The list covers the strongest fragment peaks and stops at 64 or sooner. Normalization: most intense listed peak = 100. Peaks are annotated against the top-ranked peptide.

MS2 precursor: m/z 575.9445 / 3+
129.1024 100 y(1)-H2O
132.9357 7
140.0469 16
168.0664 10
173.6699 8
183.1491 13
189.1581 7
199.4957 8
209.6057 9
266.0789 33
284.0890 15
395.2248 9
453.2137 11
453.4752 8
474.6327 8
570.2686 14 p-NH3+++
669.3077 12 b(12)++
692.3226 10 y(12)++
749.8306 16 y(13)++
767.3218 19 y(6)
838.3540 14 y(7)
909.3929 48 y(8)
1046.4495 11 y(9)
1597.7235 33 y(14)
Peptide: KVDTHVHAASC[Carbamidomethyl]MNQK
Estimated probability: 0.99
Mods: carbamidomethylation on C11; Theoretical neutral mass: 1724.8087 Da; Share of listed intensity explained: 63%; Source protein: AMP deaminase (NEMVEDRAFT_v1g188407, A7SD62); Protein positions: 156-170; Species: Nematostella vectensis; Neutral mass: 1724.812 Da

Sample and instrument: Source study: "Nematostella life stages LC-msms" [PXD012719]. Taxonomy: Nematostella vectensis. The proteins had been digested by trypsin. For these measurements the instrument was Q Exactive. The peak lists were processed by MaxQuant, which moves fragments of known charge to their 1+ m/z.